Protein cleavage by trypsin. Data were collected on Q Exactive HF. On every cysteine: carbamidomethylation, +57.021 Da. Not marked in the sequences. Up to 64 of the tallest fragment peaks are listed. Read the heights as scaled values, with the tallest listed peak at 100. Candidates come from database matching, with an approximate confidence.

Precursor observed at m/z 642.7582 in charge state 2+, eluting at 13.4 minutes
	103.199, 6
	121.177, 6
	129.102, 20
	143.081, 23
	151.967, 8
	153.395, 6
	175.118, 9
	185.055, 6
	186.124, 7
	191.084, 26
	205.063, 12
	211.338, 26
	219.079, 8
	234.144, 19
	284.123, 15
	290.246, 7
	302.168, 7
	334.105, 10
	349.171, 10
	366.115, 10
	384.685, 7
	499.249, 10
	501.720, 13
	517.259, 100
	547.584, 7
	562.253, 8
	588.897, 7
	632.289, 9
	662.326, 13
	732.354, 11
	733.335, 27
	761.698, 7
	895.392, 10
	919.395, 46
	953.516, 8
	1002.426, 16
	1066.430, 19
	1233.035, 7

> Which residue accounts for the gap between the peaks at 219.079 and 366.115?
The gap is 147.036, which matches methionine (M) with oxidation, residue mass 147.035.

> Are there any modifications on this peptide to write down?
Yes. The peptide carries the following: oxidation on M3.

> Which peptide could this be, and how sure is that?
{"SMM(+15.99)GETDPADSK": "very high, 99%"}

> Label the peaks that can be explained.
y2 234.144, y3 349.171, y5 517.259, y6 632.289, y7 733.335, y9 919.395, y10 1066.430, b2 219.079, b3 366.115, y1-H2O 129.102, y5-H2O 499.249, a2 191.084, internal M(+15.99)G 205.063, internal DPA 284.123, internal M(+15.99)GE 334.105

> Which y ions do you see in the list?
y2, y3, y5, y6, y7, y9 and y10.

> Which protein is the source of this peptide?
Nucleoside diphosphate kinase (LOC116296968, A0A6P8I8H1, Actinia tenebrosa), residues 90 to 101.

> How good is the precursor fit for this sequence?
Calculated m/z: 642.7578; error: +0.7 ppm.

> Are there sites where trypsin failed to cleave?
It has none.